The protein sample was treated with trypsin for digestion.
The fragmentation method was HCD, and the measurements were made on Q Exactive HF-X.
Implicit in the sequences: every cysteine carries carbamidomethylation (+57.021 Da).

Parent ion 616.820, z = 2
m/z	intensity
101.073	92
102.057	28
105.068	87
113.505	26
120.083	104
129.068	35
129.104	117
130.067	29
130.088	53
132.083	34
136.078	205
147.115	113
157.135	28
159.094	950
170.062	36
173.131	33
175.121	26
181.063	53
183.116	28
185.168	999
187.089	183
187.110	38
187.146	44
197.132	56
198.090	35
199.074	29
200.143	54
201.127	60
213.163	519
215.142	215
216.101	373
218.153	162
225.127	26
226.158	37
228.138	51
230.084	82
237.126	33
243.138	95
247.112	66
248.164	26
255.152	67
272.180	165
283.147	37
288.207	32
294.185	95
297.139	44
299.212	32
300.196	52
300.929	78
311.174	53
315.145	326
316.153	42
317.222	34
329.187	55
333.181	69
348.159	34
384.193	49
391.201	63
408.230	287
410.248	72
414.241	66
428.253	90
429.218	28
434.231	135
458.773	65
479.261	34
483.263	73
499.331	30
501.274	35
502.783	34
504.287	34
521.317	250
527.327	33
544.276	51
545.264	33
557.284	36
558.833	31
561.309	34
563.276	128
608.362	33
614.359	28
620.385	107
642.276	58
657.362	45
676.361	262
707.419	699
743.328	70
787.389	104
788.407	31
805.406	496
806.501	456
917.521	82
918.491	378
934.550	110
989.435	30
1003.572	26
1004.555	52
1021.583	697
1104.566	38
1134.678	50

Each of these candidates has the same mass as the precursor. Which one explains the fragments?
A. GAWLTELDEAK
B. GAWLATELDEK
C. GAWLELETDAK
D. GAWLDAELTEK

Answer: C

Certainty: almost certain
Peak annotations: a2 = 101.073; immonium E = 102.057; b2 = 129.068; y1-H2O = 129.104; y1-NH3 = 130.088; y1 = 147.115; immonium W = 159.094; y2-H2O = 200.143; y2-NH3 = 201.127; y2 = 218.153; b3-H2O = 297.139; y3-NH3 = 316.153; y3 = 333.181; int WLE = 429.218; y4 = 434.231; y9-NH3++ = 544.276; y5-H2O = 545.264; b5 = 557.284; y5 = 563.276; y6 = 676.361; y7-H2O = 787.389; y7 = 805.406; y8 = 918.491; y9 = 1104.566
Probable second peptide in the scan: VLSQVSVINFK (2+), giving b2 = 213.163; y2 = 294.185; b3 = 300.196; y3 = 408.230; y4 = 521.317; b5 = 527.327; b6 = 614.359; y5 = 620.385; y6 = 707.419; y8 = 934.550; y9 = 1021.583